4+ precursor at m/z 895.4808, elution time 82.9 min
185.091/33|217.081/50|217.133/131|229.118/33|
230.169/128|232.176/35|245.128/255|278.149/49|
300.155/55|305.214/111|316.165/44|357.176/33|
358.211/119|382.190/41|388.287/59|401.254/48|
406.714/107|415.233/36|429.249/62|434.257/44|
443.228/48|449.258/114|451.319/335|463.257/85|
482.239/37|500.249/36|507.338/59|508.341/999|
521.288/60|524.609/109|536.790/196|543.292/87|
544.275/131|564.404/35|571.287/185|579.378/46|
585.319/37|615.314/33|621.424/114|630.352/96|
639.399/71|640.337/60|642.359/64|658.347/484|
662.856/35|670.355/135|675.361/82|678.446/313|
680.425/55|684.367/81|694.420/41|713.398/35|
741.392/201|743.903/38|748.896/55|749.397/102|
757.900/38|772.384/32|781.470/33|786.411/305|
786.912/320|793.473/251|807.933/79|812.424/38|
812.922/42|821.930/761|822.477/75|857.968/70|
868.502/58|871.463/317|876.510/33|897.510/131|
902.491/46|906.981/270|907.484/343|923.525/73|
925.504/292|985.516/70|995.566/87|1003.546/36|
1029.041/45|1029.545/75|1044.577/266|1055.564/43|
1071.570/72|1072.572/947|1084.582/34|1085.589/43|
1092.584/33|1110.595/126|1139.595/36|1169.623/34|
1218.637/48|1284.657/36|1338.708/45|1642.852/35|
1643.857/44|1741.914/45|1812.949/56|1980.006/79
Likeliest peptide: [TMTpro]-ESHPGLFPPTFGAVAPFLADLDTTDGLGK[TMTpro], 99%
Mods: a TMTpro tag on the N-terminus and a TMTpro tag on K29
Elemental formula: C153[13C]14H254N34[15N]4O48
Error: -0.4 ppm
Bonds covered: 23 of 28
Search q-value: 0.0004
Order not fixed by the main ion series: P4-G5, P9-T10, P16-F17, D20-L21
Explained peaks: 217.081 (internal DT) | 217.133 (internal FP-28) | 229.118 (internal DL) | 245.128 (internal FP) | 300.155 (internal LAD) | 305.214 (whole tag) | 316.165 (internal APF) | 358.211 (internal LFP) | 406.714 (b5^2) | 415.233 (internal PGLF) | 429.249 (internal APFL) | 434.257 (b1) | 443.228 (internal FPPT) | 451.319 (y1) | 463.257 (b6^2) | 500.249 (internal PPTFG) | 508.341 (y2) | 521.288 (b2) | 536.790 (b7^2) | 544.275 (internal PFLAD) | 571.287 (internal PPTFGA) | 585.319 (b8^2) | 621.424 (y3) | 630.352 (a3) | 640.337 (b3-18) | 658.347 (b3) | 675.361 (b10-18^2) | 678.446 (y4) | 684.367 (b10^2) | 748.896 (b11-18^2) | 757.900 (b11^2) | 786.411 (b12^2) | 786.912 (b12^2+i) | 793.473 (y5) | 812.424 (b5) | 812.922 (b13-18^2) | 821.930 (b13^2) | 871.463 (b14^2) | 876.510 (y6-18) | 897.510 (a6) | 906.981 (b15^2) | 907.484 (b15^2+i) | 925.504 (b6) | 995.566 (y7) | 1029.041 (b17^2) | 1029.545 (b17^2+i) | 1044.577 (a7) | 1072.572 (b7) | 1085.589 (b18^2) | 1092.584 (y8-18) | 1110.595 (y8) | 1169.623 (b8) | 1338.708 (y10) | 1642.852 (b13) | 1643.857 (b13+i) | 1741.914 (b14) | 1812.949 (b15)

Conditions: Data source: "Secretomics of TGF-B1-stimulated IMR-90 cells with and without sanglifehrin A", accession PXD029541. The sample under study is from Homo sapiens. Sample conditions: strain: IMR-90; material: lung fibroblast culture supernatant (secretome); method: TMT multiplexed, Orbitrap Fusion Lumos; extract: tryptic peptides. For digestion, trypsin was used.